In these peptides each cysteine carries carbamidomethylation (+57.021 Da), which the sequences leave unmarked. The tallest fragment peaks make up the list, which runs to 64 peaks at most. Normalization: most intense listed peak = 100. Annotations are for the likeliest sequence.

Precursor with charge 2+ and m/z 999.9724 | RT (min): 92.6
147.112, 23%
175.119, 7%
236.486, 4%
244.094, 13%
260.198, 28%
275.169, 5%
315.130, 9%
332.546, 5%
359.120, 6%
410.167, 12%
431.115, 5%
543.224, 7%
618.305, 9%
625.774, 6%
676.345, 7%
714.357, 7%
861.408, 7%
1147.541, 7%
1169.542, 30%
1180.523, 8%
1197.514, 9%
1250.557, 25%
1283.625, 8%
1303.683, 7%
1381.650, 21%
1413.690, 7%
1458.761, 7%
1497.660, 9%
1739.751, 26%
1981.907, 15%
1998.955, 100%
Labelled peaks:
ion	m/z
y1+	147.112
y2+	260.198
y5+	618.305
b2+	244.094
b3+	315.130
b10+	1197.514
b12+	1381.650
b15+	1739.751
y6-NH3+	714.357
b11-H2O+	1250.557
b11-H2O++	625.774
internal-NED	359.120
Ranking:
* QDAYDGRDYIALNEDLK, 0.90
Modified residues: none | Calculated monoisotopic mass: 1997.9330 Da | Mass error: -1.4 ppm | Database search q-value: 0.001 | Precursor neutral mass: 1997.930 Da | Stretches of unproven order: Q1-D2, Y4-I10, A11-L12, N13-D15

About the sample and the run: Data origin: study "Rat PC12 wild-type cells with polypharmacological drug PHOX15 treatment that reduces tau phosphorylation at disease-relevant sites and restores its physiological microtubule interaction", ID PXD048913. Source species: Rattus norvegicus. Digestion: trypsin. Instrument of acquisition: Q Exactive.